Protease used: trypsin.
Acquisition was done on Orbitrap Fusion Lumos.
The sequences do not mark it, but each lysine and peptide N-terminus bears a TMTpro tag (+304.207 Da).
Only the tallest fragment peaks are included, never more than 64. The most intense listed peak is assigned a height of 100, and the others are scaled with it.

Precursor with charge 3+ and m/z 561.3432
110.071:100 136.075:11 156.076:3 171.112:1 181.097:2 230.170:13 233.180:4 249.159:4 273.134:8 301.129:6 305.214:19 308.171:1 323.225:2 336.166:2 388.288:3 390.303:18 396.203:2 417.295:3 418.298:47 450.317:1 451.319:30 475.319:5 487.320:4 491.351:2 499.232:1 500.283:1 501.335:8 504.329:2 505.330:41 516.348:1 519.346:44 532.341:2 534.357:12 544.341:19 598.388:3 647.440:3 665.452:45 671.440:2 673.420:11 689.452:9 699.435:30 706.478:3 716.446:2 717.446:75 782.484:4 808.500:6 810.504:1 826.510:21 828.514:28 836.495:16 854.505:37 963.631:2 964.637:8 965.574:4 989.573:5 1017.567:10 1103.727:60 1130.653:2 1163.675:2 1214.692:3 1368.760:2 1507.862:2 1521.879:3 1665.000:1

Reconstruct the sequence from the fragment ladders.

Neutral precursor mass: 1681.008 Da, from m/z 561.3432 at charge 3+.

Starting from water plus a proton (19.018), the y series reads from the C-terminus:
y1 451.319: +432.301 = K(+304.21)
y3 665.452: +214.133 = possibly L/I + T (order not shown)
y4 828.514: +163.062 = Y
y5 965.574: +137.060 = H
y7 1163.675: +198.101 = possibly P + T (order not shown)
MH+ minus the last y ion: 518.34 = possibly L/I + T, after taking off the terminal +304.21 (order not shown)

b series (read from the N-terminus; start 1.007, a proton):
b1 418.298: +417.291 = L/I with the terminal +304.21
b2 519.346: +101.048 = T
b4 717.446: +198.100 = possibly P + T (order not shown)
b5 854.505: +137.059 = H
b6 1017.567: +163.062 = Y
b7 1130.653: +113.086 = L/I
Subtract the last b ion from the whole peptide (MH+, less water): 533.35 = possibly K(+304.21) + T (order not shown)

The complement of y 451.319 lies 101.05 from b 1130.653: T

So far the sequence reads LT[gap 198.100]HYLTK, with masses in place of the unread parts. L stands for leucine or isoleucine, which have the same mass.

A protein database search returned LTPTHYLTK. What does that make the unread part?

PT accounts for the 198.100 gap (calc. 198.100).
Its calculated mass is 1681.006 Da, and the precursor gives 1681.008.

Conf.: 0.99
Peak identities:
110.07  imm H
717.45  b4
418.30  b1
665.45  y3
519.35  b2
854.51  b5
451.32  y1
699.44  b4-18
828.51  y4
826.51  a5
305.21  cleaved tag
390.30  a1
836.50  b5-18
534.36  y2-18
136.08  imm Y
1017.57  b6
689.45  a4
273.13  int HY-28
501.34  b2-18
301.13  int HY
989.57  a6
965.57  y5
598.39  b3-18
647.44  y3-18
1130.65  b7
1163.68  y7
336.17  int PTH
491.35  a2
810.50  y4-18
500.28  b6-18^2+
499.23  int PTHY